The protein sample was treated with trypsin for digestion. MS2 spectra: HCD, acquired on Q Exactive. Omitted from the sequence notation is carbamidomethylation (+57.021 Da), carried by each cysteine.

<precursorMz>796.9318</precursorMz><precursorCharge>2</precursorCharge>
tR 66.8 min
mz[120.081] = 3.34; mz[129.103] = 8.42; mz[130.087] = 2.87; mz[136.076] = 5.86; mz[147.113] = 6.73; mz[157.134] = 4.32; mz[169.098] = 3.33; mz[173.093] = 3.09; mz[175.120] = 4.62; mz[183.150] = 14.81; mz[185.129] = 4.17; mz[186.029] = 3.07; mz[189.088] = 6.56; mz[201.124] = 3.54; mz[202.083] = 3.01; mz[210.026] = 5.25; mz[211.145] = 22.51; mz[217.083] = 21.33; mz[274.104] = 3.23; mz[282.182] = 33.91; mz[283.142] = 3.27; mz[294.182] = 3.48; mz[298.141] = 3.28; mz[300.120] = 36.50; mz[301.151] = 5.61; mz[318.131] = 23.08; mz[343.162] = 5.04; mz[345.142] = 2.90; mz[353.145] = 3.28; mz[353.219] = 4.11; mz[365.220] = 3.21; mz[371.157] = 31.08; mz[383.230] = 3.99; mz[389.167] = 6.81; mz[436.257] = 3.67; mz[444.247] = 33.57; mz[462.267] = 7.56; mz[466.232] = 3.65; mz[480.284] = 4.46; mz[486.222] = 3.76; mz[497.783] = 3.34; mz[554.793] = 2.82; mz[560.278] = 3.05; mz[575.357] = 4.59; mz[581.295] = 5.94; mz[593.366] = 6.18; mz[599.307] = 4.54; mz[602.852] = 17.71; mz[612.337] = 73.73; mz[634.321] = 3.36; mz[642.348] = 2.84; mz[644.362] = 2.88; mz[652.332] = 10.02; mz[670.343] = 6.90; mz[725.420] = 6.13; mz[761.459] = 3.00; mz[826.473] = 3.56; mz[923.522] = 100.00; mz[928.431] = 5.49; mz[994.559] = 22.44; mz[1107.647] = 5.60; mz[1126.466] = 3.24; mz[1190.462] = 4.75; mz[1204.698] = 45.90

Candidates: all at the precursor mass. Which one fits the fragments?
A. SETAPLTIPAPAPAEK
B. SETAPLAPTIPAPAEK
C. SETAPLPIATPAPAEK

B
Matches among the b and y ions: 13 for A, 18 for B and 13 for C.

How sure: 99%
Peak annotations: y1+ (147.113), y4+ (444.247), y6+ (612.337), y7+ (725.420), y8+ (826.473), y9+ (923.522), y9++ (462.267), y10+ (994.559), y10++ (497.783), y11+ (1107.647), y12+ (1204.698), y12++ (602.852), b2+ (217.083), b3+ (318.131), b4+ (389.167), b5+ (486.222), b6+ (599.307), b7+ (670.343), y1-H2O+ (129.103), y1-NH3+ (130.087), b3-H2O+ (300.120), b4-H2O+ (371.157), b6-H2O+ (581.295), b7-H2O+ (652.332), a2+ (189.088), a7+ (642.348), internal-LA-CO (157.134), internal-AP (169.098), internal-TA (173.093), internal-PL-CO (183.150), internal-LA (185.129), internal-PL (211.145), internal-APL (282.182), internal-PAE (298.141), internal-APLA (353.219), internal-TAPL (383.230), internal-PAPAE (466.232), internal-PLAPT (480.284), internal-PLAPTI (593.366)